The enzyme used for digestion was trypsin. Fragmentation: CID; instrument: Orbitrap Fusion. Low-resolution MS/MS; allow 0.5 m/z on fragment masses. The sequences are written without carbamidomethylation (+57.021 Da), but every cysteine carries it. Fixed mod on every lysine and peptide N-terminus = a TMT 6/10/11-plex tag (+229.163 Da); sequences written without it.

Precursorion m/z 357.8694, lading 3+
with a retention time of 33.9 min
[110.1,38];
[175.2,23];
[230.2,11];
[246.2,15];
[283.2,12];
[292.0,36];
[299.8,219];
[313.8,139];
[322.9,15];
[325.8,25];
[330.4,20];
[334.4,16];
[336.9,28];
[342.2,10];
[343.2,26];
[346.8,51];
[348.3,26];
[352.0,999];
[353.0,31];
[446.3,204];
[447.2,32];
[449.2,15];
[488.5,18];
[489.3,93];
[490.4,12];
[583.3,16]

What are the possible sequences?
1) QMHSLAR: 95%

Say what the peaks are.
  110.1 imm. H
  175.2 y1
  313.8 b3++
  348.3 b4-H2O++
  352.0 prec-H2O+++
  446.3 y4
  447.2 y4 iso1
  489.3 b2
  490.4 b2 iso1

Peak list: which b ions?
b2 and b3.

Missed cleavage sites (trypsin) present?
Count: 0.

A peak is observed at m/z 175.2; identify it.
m/z 175.2 is assigned as y1, that is, the last residue (R), charge 1+.